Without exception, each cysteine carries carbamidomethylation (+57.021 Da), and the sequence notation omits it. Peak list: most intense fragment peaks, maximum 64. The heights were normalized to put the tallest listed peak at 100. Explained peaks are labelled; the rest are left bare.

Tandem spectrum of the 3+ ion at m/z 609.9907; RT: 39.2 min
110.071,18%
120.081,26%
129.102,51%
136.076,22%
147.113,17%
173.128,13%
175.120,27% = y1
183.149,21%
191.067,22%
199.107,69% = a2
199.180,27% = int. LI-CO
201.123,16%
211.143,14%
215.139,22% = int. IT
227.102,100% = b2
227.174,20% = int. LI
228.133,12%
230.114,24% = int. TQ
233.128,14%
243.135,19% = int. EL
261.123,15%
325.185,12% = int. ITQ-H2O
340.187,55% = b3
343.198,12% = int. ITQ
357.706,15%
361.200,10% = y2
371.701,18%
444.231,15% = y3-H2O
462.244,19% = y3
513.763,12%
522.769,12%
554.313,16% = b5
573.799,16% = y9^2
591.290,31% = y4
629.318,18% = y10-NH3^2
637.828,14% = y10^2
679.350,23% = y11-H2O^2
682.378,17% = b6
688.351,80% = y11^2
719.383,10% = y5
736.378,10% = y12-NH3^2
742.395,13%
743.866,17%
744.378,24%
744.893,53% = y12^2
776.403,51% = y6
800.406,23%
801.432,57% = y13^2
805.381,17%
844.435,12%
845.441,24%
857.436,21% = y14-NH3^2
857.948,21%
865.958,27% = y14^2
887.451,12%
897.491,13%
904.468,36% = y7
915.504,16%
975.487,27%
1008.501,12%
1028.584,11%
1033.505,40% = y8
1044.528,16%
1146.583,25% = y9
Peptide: PELITQLEQGKETWR
Confidence: very high, 99%
Lower-ranked matches: none
Mods: none
Elemental formula: C81H130N22O26
Theoretical neutral mass: 1826.9527 Da
Bond coverage: 14 of 14
Neutral mass: 1826.950 Da
Stretches of unproven order: none

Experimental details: Recorded for this sample: run type: standard. The peptide ions were fragmented by HCD. Material: synthetic peptides.